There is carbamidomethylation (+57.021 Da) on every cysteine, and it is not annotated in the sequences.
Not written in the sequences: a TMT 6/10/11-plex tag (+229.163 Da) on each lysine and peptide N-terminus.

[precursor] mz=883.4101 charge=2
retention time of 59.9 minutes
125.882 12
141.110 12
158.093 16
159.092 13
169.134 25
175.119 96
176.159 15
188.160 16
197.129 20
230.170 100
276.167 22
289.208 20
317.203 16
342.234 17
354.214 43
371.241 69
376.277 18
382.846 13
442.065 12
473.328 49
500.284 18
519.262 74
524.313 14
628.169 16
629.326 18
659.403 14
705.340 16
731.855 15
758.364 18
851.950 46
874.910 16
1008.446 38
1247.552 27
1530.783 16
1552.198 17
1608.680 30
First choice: SSDWSSEEEEPVR (prob. 99%)
Formula: C71[13C]4H113N18[15N]O30; Precursor error: +2.9 ppm; Explained intensity: 63%; Cleavages seen: 8 of 12; Order not shown by the fragments: S2-D3, S5-E7, P11-V12
Annotated peaks:
158.093  y1-NH3
159.092  W immonium
169.134  internal PV-CO
175.119  y1
197.129  internal PV
230.170  cleaved tag
289.208  a1
317.203  b1
354.214  y3-NH3
371.241  y3
500.284  y4
519.262  b3
629.326  y5
705.340  b4
758.364  y6
1008.446  b7
1247.552  y10

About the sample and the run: Sample organism: Mus musculus. Sample conditions: material: spinal cord, Triton X-100 insoluble fraction; extract: 0.5% Triton X-100 insoluble fraction. Digestion was done with trypsin. The data come from Orbitrap Fusion Lumos.